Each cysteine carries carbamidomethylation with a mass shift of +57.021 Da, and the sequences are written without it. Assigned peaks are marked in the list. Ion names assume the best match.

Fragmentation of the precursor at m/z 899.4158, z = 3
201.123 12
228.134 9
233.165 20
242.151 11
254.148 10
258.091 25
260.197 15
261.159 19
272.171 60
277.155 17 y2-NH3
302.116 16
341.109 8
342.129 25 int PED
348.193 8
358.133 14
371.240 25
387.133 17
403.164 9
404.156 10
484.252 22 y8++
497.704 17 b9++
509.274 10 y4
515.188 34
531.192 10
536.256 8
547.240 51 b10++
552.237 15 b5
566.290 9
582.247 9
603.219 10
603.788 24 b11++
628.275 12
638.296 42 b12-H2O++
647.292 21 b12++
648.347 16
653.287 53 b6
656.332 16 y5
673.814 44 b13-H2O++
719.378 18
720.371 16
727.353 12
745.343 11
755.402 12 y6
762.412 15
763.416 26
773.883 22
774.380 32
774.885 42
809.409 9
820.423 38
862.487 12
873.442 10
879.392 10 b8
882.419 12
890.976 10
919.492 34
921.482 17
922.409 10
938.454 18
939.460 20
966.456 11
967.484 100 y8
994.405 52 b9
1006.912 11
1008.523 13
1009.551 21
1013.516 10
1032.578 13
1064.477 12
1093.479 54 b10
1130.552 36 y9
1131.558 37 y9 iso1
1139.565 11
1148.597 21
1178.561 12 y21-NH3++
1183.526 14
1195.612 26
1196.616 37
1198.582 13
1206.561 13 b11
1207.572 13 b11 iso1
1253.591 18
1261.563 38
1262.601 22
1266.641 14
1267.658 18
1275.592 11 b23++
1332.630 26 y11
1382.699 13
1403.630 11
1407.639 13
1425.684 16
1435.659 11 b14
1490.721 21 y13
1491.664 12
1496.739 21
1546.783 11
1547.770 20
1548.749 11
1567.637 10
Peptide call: HGEEVTPEDVLSAAMYPDVFSQFK (0.99)
Mods: none | Formula: C121H178N28O40S | Calculated mass: 2695.2476 Da | Precursor mass error: -8.2 ppm | Explained intensity: 38% | Protein match: Pyruvate carboxylase (Pc, A0A8C2LM04) | Residues: 999-1022 | Precursor neutral mass: 2695.226 Da | Order not fixed by the main ion series: H1-V5, P7-E8, P17-D18, S21-F23

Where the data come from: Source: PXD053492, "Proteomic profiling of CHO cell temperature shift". The sample originates from Cricetulus griseus. Sample conditions: strain: CHO-K1 (monoclonal antibody producing); material: cells; medium: SFM-II; treatment: temperature shift to 31 °C. Proteins were proteolysed with trypsin. MS/MS on Orbitrap Eclipse, fragmentation by HCD.